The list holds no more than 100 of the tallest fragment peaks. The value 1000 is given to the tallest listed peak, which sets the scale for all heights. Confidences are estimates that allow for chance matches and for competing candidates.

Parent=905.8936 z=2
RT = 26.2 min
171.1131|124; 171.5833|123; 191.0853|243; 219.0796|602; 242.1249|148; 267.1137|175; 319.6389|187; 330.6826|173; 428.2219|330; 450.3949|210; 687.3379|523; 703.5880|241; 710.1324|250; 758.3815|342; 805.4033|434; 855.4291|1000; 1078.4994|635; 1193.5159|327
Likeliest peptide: SMVADNDSGESVESEVR - high, 90%
PTMs: none; Formula: C70H115N21O33S; Theoretical neutral mass: 1809.7687 Da; Precursor error: +2.2 ppm; Bonds covered: 4 of 16; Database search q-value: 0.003; Observed mass: 1809.773 Da
Assigned peaks:
- y7, 805.4033
- y10, 1078.4994
- y11, 1193.5159
- b2, 219.0796
- a2, 191.0853

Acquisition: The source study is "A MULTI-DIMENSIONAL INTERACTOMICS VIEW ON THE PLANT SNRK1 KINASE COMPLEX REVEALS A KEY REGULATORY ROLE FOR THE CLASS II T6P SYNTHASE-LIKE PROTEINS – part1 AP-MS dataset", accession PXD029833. The analysed material came from Arabidopsis thaliana. Peptides were generated by digestion with trypsin.